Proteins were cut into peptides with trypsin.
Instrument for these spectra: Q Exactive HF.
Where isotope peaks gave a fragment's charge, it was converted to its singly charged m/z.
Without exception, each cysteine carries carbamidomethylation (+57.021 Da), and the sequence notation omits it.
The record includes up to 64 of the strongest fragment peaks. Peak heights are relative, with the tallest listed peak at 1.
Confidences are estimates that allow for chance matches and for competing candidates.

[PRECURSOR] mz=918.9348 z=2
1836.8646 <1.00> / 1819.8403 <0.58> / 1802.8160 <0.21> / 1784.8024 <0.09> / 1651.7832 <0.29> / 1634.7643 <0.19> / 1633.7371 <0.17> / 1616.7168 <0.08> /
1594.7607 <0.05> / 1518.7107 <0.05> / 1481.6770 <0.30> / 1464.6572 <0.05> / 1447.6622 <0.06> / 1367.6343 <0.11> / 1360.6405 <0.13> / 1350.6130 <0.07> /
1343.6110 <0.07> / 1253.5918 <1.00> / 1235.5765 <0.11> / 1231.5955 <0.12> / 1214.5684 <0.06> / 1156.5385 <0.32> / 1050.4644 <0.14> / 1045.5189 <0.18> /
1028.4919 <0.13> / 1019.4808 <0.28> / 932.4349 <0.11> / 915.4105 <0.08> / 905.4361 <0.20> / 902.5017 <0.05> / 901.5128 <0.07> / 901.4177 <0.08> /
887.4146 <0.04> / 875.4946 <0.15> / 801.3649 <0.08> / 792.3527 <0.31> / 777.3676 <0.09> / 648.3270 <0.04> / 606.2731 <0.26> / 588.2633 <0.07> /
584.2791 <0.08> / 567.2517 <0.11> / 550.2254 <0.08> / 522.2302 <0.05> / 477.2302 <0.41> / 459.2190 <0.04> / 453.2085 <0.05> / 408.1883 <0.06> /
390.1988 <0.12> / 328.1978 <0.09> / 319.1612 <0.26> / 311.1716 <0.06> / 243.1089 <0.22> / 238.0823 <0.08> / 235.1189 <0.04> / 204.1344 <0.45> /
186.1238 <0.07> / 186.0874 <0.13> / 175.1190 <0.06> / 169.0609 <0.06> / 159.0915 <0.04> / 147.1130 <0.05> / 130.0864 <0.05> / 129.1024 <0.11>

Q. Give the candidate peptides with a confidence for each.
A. GQGLNNPHNLWESADGK
Estimated probability: 99%
Not ruled out: none close

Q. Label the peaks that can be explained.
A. 129.10: y1-H2O, 130.09: y1-NH3, 147.11: y1, 159.09: immonium W, 169.06: b2-NH3, 186.09: b2, 186.12: y2-H2O, 204.13: y2, 235.12: int. PH, 243.11: b3, 319.16: y3, 390.20: y4, 453.21: b5-NH3, 459.22: y5-H2O, 477.23: y5, 567.25: b6-NH3, 584.28: b6, 588.26: y6-H2O, 606.27: y6, 648.33: int. PHNLW, 777.37: int. PHNLWE, 792.35: y7, 801.36: b8-NH3, 905.44: y8, 915.41: b9-NH3, 932.43: b9, 1019.48: y9, 1028.49: b10-NH3, 1045.52: b10, 1156.54: y10, 1214.57: b11-NH3, 1231.60: b11, 1235.58: y11-H2O, 1253.59: y11, 1343.61: b12-NH3, 1350.61: y12-NH3, 1360.64: b12, 1367.63: y12, 1447.66: b13, 1464.66: y13-NH3, 1481.68: y13, 1518.71: b14, 1594.76: y14, 1616.72: b15-NH3, 1633.74: b15, 1634.76: y15-NH3, 1651.78: y15, 1836.86: prec

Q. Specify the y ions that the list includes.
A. y1, y2, y3, y4, y5, y6, y7, y8, y9, y10, y11, y12, y13, y14 and y15.